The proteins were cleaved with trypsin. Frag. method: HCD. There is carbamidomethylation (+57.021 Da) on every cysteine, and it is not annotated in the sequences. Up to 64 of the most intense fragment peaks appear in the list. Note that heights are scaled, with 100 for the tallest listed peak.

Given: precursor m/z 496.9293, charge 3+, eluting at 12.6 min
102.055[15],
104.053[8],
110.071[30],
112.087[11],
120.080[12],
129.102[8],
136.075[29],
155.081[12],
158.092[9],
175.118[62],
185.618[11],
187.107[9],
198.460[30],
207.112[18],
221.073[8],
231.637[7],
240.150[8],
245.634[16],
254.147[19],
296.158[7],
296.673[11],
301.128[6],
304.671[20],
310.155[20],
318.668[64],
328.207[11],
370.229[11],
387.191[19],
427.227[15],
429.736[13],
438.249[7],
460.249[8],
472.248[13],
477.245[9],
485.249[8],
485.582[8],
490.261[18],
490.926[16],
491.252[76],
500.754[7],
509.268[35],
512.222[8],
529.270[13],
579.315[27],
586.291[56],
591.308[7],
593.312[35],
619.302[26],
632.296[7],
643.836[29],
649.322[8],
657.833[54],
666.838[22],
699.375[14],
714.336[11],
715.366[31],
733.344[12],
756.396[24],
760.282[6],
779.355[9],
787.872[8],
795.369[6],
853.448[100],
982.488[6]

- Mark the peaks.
  - 175.12: y_1 +R
- 472.25: y_4 +PAE
- 529.27: y_5 +G
- 586.29: y_6 +G
- 699.38: y_7 +L
- 756.40: y_8 +G
- 853.45: y_9 +P
- 427.23: y_9^2
- 982.49: y_10 +E
- 666.84: y_13^2 +GRH
- 370.23: b_3 +RGR
- 185.62: b_3^2
- 254.15: b_4^2 +H
- 318.67: b_5^2 +E
- 509.27: b_10^2
- 593.31: b_12^2 +PA
- 657.83: b_13^2 +E
- 158.09: y_1-NH3
- 490.26: b_4-NH3
- 245.63: b_4-NH3^2
- 619.30: b_5-NH3
- 310.16: b_5-NH3^2
- 715.37: b_6-H2O
- 387.19: b_7-NH3^2
- 500.75: b_10-NH3^2
- 649.32: b_13-NH3^2
- 490.93: p-H2O^3
- 491.25: p-NH3^3
- 155.08: internal PG
- 102.06: Imm-E
- 110.07: Imm-H
- 112.09: Imm-R-NH3

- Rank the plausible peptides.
  RGRHEPGLGGPAER
Posterior probability: 99%

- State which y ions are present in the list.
  y1, y4, y5, y6, y7, y8, y9, y10 and y13.

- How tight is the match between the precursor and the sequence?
  Error -3.0 ppm vs. calculated m/z 496.9308.

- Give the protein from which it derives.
  Telomeric repeat-binding factor 2 (TERF2, Q15554), residues 70 to 83.